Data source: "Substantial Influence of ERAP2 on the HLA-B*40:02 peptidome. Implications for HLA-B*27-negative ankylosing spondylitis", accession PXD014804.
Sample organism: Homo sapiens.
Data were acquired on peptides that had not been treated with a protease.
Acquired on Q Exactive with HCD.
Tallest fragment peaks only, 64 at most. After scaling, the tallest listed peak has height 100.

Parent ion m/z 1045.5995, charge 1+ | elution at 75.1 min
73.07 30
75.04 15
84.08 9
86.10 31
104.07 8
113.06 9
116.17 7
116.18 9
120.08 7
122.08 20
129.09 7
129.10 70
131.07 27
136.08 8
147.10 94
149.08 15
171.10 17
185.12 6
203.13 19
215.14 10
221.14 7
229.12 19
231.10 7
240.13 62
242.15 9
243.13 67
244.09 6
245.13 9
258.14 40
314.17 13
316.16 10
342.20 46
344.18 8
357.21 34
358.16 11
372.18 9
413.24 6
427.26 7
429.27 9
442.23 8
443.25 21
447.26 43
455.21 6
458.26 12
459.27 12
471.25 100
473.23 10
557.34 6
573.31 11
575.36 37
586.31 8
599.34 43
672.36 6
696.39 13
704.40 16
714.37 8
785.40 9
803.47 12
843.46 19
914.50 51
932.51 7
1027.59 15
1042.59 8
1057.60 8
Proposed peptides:
  IEVEKPFAI (confidence 0.90)
Formula: C50H80N10O14
Explained intensity: 57%
Backbone bonds with an ion: 8 of 8
Order taken from the database: none
Fragment annotation: 471.25 (b4), 243.13 (b2), 240.13 (int(EK-H2O)), 914.50 (b8), 342.20 (b3), 447.26 (y4), 599.34 (b5), 258.14 (int(EK)), 575.36 (y5), 357.21 (int(VEK)), 86.10 (imm(L/I)), 443.25 (a4), 229.12 (int(EV)), 843.46 (b7), 704.40 (y6), 1027.59 (precursor-H2O), 696.39 (b6), 803.47 (y7), 358.16 (int(EVE)), 215.14 (a2), 316.16 (int(PFA)), 84.08 (imm(K-NH3)), 245.13 (int(PF)), 120.08 (imm(F)), 932.51 (y8)